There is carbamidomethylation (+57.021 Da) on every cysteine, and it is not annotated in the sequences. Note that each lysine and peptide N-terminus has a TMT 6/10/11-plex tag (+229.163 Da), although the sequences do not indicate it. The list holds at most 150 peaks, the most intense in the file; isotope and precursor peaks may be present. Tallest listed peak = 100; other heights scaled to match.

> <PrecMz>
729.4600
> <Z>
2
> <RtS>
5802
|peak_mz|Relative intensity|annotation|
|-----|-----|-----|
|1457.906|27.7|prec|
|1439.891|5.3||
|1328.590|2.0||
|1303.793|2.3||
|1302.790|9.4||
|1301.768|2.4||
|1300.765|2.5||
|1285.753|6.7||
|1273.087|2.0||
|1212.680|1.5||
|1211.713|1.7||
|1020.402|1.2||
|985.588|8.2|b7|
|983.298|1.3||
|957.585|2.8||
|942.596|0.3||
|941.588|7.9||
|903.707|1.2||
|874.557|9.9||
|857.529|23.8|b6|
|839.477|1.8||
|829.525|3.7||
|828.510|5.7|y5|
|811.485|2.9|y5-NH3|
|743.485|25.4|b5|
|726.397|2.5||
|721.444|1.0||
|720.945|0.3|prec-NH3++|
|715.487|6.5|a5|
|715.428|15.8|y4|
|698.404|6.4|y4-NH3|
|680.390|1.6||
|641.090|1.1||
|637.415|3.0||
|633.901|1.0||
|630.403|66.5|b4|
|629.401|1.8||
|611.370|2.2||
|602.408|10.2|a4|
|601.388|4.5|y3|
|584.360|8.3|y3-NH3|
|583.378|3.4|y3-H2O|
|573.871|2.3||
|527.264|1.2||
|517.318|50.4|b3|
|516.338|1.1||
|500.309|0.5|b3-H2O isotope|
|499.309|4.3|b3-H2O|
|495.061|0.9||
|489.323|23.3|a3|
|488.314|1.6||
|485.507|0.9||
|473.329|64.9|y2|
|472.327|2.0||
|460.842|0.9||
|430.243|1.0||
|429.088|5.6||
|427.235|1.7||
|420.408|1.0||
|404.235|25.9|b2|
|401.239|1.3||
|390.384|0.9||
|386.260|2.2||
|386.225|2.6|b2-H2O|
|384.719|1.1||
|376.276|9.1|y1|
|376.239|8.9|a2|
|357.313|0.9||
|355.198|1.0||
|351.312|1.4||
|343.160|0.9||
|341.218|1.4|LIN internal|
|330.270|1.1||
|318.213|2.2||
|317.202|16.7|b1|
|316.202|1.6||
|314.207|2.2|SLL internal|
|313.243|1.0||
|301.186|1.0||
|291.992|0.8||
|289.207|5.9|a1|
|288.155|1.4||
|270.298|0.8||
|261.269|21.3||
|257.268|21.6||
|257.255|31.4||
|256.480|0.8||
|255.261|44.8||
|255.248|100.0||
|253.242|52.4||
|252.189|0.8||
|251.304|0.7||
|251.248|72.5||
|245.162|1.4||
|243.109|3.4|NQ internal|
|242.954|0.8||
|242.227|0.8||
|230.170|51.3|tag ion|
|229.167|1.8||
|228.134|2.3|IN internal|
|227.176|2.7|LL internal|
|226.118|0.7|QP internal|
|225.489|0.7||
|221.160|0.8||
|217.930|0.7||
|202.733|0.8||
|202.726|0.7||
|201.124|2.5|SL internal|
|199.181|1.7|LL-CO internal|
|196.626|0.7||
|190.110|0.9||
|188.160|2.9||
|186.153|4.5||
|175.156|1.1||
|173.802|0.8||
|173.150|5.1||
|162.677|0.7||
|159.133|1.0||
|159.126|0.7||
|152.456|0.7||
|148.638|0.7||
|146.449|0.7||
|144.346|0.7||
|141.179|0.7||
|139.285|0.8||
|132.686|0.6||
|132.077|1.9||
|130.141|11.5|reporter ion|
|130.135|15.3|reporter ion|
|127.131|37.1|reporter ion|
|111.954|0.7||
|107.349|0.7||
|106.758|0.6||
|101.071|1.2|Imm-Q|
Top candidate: SSLLINQPK (99%)
Modified residues: only the fixed ones; Formula: C60[13C]8H118N14[15N]2O18; Calculated monoisotopic mass: 1456.9019 Da; Intensity explained: 53%; Backbone bonds with an ion: 8 of 8; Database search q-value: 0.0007; Protein match: Alpha-aminoadipic semialdehyde dehydrogenase (A0A3Q2CLA6); Protein positions: 33-41; Peptide ends: one end was not made by the enzyme

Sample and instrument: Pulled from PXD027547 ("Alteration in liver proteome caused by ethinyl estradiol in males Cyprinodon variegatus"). Organism of origin: Cyprinodon variegatus. Sample conditions: run type: fraction series; material: liver; sex: male; TMT mix: 5 ethinyl estradiol 100 ng/L pools and 5 solvent control (DMSO) pools; time: 7 days exposure. The protein sample was treated with trypsin for digestion. What were the spectra measured on? LTQ Orbitrap Elite.